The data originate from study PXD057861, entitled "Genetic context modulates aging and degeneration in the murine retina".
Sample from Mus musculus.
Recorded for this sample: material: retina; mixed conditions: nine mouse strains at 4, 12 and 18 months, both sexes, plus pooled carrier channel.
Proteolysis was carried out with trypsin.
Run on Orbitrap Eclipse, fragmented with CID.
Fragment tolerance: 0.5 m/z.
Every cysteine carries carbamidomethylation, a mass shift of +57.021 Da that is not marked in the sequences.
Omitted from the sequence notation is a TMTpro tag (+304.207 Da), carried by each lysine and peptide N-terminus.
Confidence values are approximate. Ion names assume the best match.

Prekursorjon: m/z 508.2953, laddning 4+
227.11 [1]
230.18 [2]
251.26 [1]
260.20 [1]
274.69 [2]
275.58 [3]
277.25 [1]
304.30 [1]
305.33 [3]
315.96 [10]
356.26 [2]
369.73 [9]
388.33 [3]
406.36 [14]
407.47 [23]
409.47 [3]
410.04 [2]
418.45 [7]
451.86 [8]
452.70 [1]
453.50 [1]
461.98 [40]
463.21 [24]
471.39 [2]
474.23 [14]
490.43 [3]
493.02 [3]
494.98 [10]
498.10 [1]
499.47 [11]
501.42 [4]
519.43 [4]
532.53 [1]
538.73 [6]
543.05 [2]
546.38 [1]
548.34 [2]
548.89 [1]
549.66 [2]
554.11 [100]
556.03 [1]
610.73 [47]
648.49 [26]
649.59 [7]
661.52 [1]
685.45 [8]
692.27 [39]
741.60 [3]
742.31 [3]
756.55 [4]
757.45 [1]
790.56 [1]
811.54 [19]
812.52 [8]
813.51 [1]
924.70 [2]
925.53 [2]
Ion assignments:
y6+++	369.73
b4++	406.36
y7+++	407.47
y4++	409.47
b1	418.45
y8+++	461.98
y5++	474.23
b2-H2O	501.42
b2	519.43
b6++	543.05
y6++	554.11
y7++	610.73
b3	648.49
b3 M+1	649.59
y8++	692.27
y9++	756.55
b4	811.54
b4 M+1	812.52
Putative peptide: ITEYLCEPLRK, probability 99%
Mods: only the fixed ones; Formula: C79[13C]14H154N18[15N]4O25S; Monoisotopic mass: 2029.1527 Da; Precursor mass error: -0.3 ppm; Matched intensity: 74%